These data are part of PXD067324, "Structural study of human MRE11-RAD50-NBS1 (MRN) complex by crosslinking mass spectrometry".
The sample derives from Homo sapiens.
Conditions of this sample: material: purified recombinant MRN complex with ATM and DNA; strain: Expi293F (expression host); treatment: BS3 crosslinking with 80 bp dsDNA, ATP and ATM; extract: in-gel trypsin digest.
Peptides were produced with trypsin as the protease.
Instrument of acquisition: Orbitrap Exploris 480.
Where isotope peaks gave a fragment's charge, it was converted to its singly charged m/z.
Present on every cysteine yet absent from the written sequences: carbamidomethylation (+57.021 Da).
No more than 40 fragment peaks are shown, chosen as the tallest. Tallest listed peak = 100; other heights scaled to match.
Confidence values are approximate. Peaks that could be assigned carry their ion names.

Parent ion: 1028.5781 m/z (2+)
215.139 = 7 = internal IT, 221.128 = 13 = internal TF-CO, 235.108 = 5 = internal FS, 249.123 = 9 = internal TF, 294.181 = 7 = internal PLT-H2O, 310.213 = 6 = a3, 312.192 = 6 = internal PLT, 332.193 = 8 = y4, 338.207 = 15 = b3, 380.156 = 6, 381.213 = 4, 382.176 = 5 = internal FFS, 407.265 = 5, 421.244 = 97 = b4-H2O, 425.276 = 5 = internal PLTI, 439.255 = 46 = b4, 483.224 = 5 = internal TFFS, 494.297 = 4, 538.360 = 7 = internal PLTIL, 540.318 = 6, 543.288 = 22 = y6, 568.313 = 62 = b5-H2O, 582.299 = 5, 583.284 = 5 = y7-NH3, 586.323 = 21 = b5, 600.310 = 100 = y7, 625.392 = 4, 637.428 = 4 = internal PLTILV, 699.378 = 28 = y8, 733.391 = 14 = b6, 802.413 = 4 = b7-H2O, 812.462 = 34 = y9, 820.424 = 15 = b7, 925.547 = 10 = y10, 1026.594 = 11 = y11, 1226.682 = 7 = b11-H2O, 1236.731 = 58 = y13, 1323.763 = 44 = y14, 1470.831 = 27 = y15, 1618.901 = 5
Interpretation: (-17.03)-QIITFFSPLTILVGPNGAGK (confident)
PTMs: cyclisation to pyroglutamate on the N-terminus
Elemental formula: C98H154N22O26
Calculated mass: 2055.1405 Da
Mass error: +0.6 ppm
Bond coverage: 12 of 19
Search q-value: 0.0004
Protein's organism: Homo sapiens
Neutral mass: 2055.142 Da
Residues whose order the peaks leave open: Q1-I3, P8-L9, P15-N16, G17-K20